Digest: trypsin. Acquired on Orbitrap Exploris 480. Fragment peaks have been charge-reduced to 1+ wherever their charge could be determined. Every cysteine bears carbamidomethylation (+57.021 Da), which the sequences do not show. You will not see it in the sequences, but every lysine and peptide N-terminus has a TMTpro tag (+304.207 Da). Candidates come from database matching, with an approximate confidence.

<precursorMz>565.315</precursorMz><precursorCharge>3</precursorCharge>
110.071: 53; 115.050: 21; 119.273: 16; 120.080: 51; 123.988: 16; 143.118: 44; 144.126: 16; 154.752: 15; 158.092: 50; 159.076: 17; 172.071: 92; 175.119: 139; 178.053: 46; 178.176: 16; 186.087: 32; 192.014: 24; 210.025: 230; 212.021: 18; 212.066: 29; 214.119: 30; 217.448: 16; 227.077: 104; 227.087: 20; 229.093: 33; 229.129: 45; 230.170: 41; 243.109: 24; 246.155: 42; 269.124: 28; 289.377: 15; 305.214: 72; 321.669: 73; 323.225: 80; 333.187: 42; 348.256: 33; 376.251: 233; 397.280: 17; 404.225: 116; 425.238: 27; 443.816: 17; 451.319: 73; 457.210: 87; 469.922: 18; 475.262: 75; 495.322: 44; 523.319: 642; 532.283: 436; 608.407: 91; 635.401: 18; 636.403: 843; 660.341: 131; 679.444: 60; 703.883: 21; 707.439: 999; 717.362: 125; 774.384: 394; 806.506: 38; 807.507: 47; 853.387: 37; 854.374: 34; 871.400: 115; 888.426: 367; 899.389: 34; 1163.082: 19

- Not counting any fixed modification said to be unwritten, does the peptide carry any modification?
  No reportable modification.

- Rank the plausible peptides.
  AFLAVNGGQGAASAR (near certain, 99%)

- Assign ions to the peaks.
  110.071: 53 ?; 115.050: 21 internal GG; 119.273: 16 ?; 120.080: 51 immonium F; 123.988: 16 ?; 143.118: 44 ?; 144.126: 16 ?; 154.752: 15 ?; 158.092: 50 y1-NH3; 159.076: 17 internal AS; 172.071: 92 internal NG; 175.119: 139 y1; 178.053: 46 ?; 178.176: 16 ?; 186.087: 32 internal GQ; 192.014: 24 ?; 210.025: 230 ?; 212.021: 18 ?; 212.066: 29 ?; 214.119: 30 internal VN; 217.448: 16 ?; 227.077: 104 ?; 227.087: 20 ?; 229.093: 33 internal NGG; 229.129: 45 y2-NH3; 230.170: 41 ?; 243.109: 24 internal GGQ; 246.155: 42 y2; 269.124: 28 ?; 289.377: 15 ?; 305.214: 72 whole tag; 321.669: 73 y7-H2O^2; 323.225: 80 ?; 333.187: 42 y3; 348.256: 33 a1; 376.251: 233 b1; 397.280: 17 ?; 404.225: 116 y4; 425.238: 27 ?; 443.816: 17 ?; 451.319: 73 ?; 457.210: 87 ?; 469.922: 18 ?; 475.262: 75 y5; 495.322: 44 a2; 523.319: 642 b2; 532.283: 436 y6; 608.407: 91 a3; 635.401: 18 ?; 636.403: 843 b3; 660.341: 131 y7; 679.444: 60 a4; 703.883: 21 ?; 707.439: 999 b4; 717.362: 125 y8; 774.384: 394 y9; 806.506: 38 b5; 807.507: 47 ?; 853.387: 37 ?; 854.374: 34 ?; 871.400: 115 y10-NH3; 888.426: 367 y10; 899.389: 34 ?; 1163.082: 19 ?

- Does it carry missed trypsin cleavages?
  No.

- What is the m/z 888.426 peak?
  m/z: 888.426 | Ion: y10 | Description: the last 10 residues (NGGQGAASAR), charge 1+

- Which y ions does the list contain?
  y1, y2, y3, y4, y5, y6, y7, y8, y9 and y10.

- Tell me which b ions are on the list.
  b1, b2, b3, b4 and b5.